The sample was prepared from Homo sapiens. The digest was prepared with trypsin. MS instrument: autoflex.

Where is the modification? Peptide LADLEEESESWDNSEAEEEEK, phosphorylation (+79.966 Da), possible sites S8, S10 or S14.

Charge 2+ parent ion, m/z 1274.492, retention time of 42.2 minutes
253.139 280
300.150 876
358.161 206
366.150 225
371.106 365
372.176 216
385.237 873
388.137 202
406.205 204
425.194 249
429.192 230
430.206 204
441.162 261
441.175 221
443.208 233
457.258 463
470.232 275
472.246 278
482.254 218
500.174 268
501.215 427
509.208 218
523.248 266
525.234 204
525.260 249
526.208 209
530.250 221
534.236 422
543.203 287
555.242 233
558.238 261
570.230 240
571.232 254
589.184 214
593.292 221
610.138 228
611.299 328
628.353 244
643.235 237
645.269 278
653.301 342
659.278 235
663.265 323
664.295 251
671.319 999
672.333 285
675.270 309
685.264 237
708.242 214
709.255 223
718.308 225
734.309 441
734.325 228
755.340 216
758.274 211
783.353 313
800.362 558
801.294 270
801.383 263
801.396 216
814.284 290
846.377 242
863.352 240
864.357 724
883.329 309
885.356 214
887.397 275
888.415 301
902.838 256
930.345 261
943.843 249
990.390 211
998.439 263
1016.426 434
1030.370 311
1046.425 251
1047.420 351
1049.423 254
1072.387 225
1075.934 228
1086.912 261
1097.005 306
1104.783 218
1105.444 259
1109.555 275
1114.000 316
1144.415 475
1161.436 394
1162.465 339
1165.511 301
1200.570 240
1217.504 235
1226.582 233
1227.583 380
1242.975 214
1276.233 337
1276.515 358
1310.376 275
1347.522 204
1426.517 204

Checked against y8 at 1030.370 and y9 at 1144.415: S14 fits, no fit for S10. ion(s): b9 at 1016.426, y8 at 1030.370 and y9 at 1144.415 | fits: S14 | does not fit: S8. S14 is the modified position, so the peptide reads LADLEEESESWDNS(+79.97)EAEEEEK.

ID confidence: very high, 98%
Interpreted peaks:
b6: 671.319
b3: 300.150
b7: 800.362
y9: 1144.415
b9: 1016.426
int(LEEE): 501.215
y4: 534.236
y10-H3PO4: 1161.436
b6-H2O: 653.301
y8: 1030.370
y5-H2O: 645.269
b8: 887.397
b9-H2O: 998.439
y15-H2O++: 930.345
y9-H3PO4: 1046.425
y7: 863.352
int(ADLE): 429.192
y6: 734.325
y18-H3PO4++: 1075.934
int(LEE): 372.176
y12-NH3++: 758.274
int(DLE): 358.161
y11-H3PO4: 1347.522